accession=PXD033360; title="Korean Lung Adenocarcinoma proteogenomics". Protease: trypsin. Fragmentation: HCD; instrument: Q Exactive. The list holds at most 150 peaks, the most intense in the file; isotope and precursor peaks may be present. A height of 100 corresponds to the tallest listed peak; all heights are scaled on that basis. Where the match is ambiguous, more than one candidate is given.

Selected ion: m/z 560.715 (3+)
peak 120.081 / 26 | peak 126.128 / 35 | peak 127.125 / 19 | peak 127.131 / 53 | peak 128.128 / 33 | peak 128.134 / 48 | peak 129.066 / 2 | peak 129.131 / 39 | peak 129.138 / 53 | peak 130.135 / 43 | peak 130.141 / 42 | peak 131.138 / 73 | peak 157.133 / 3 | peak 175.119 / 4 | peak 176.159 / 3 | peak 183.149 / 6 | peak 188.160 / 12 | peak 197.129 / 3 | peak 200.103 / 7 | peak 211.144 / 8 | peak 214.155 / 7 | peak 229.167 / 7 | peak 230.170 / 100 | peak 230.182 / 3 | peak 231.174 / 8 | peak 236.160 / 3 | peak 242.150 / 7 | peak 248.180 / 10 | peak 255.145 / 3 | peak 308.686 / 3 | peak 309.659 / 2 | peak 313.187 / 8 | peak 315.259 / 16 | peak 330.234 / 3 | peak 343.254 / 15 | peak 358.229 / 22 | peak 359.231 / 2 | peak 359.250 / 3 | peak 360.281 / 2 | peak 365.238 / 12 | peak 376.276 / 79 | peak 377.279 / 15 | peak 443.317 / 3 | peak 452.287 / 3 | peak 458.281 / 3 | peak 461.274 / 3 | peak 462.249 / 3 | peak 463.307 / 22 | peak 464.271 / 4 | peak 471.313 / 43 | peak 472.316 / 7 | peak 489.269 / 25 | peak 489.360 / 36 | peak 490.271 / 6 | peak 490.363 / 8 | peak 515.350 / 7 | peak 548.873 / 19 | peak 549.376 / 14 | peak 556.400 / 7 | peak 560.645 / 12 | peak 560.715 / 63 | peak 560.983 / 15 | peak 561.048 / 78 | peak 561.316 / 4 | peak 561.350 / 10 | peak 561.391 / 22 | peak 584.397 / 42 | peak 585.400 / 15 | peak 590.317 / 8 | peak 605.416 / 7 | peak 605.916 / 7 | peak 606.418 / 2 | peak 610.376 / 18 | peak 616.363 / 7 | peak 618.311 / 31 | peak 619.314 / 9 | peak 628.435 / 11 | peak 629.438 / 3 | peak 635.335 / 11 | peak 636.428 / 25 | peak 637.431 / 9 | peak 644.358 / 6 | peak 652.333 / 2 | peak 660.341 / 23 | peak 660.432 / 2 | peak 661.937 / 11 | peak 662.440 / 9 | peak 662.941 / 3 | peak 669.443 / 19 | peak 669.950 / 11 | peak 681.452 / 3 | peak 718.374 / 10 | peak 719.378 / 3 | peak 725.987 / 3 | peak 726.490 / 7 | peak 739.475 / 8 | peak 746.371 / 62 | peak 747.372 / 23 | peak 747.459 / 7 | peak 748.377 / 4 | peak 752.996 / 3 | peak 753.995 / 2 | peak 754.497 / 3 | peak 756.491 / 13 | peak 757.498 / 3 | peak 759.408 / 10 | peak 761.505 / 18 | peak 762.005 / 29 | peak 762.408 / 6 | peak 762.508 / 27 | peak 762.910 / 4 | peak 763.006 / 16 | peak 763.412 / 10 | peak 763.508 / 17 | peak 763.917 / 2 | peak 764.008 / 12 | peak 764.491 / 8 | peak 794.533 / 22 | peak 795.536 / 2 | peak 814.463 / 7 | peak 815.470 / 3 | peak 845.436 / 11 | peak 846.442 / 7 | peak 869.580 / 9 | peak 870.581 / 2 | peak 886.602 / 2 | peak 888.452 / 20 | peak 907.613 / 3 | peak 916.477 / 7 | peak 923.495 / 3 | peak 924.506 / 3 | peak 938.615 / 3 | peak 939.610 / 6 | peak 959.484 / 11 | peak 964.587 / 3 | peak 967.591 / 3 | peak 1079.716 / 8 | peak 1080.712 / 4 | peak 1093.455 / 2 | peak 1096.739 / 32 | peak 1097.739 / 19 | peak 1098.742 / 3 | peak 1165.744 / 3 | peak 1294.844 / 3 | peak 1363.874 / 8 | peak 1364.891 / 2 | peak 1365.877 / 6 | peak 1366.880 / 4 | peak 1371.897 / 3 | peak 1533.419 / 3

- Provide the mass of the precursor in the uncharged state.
  Mass (neutral) 1679.123 Da, computed as (m/z − 1.00728) × 3.

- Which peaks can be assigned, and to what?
  * 376.276 = y_1
* 886.602 = y_5
* 1096.739 = y_7
* 548.873 = y_7++
* 605.416 = y_8++
* 669.443 = y_9++
* 343.254 = b_1
* 471.313 = b_2
* 584.397 = b_3
* 681.452 = b_4
* 794.533 = b_5
* 907.613 = b_6
* 359.250 = y_1-NH3
* 515.350 = y_2-NH3
* 628.435 = y_3-NH3
* 756.491 = y_4-NH3
* 869.580 = y_5-NH3
* 1079.716 = y_7-NH3
* 315.259 = a_1
* 443.317 = a_2
* 556.400 = a_3
* 560.715 = prec+++
* 452.287 = internal QLPI
* 230.170 = intact tag
* 126.128 = reporter
* 127.125 = reporter
* 127.131 = reporter
* 128.128 = reporter
* 128.134 = reporter
* 129.131 = reporter
* 129.138 = reporter
* 130.135 = reporter
* 130.141 = reporter
* 131.138 = reporter
* 231.174 = intact tag M+1
* 377.279 = y_1 M+1
* 472.316 = b_2 M+1
* 549.376 = y_7++ M+1
* 561.048 = prec+++ M+1
* 585.400 = b_3 M+1
* 605.916 = y_8++ M+1
* 606.418 = y_8++ M+2
* 629.438 = y_3-NH3 M+1
* 669.950 = y_9++ M+1
* 757.498 = y_4-NH3 M+1
* 795.536 = b_5 M+1
* 870.581 = y_5-NH3 M+1
* 1080.712 = y_7-NH3 M+1
* 1097.739 = y_7 M+1
* 1098.742 = y_7 M+2

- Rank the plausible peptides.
  [TMT6plex]-IQLPIIQLRK[TMT6plex]
Confidence in the match: 99%
Alternatives: n/a
Probably mixed in: [TMT6plex]-QMEQVAQFLK[TMT6plex] (3+), giving b_2 489.269, y_2 489.360, b_3 618.311, y_3 636.428, b_4 746.371, y_4 764.491, b_5 845.436, b_6 916.477